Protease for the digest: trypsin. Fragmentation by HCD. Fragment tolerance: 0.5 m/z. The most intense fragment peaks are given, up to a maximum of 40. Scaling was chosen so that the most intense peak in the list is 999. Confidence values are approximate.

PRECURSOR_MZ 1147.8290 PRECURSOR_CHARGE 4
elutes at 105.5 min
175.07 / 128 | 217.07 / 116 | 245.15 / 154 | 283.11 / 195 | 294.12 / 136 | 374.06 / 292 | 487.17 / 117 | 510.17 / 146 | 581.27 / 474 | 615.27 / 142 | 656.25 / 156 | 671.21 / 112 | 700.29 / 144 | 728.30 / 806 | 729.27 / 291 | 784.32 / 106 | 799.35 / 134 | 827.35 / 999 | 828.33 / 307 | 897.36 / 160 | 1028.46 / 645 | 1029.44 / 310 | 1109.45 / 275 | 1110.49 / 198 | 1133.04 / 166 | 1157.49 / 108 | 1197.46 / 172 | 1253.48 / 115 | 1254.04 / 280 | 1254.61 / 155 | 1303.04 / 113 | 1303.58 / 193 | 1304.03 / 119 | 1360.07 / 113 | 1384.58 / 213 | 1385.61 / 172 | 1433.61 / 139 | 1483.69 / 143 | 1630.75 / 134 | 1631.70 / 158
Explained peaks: y1 at 175.07, y8 at 1028.46, y11 at 1384.58, y12 at 1483.69, y13 at 1630.75, y18^2+ at 1133.04, y20^2+ at 1254.04, y21^2+ at 1303.58, y22^2+ at 1360.07, y23^2+ at 1433.61, y31^3+ at 1254.61, b2 at 294.12, b4 at 510.17, b5 at 581.27, b6 at 728.30, b7 at 827.35, b10 at 1109.45, a6 at 700.29, a7 at 799.35, y19^2+ or y29-H2O^3+ at 1197.46, b6 isotope at 729.27, b7 isotope at 828.33, y8 isotope at 1029.44, b10 isotope at 1110.49, y11 isotope at 1385.61, y13 isotope at 1631.70
Sequence: (carb)-LHTDAFVPGQPFELQFLVLENEYQVFVNNKPIC(cam)QFAHR
Conf.: 40%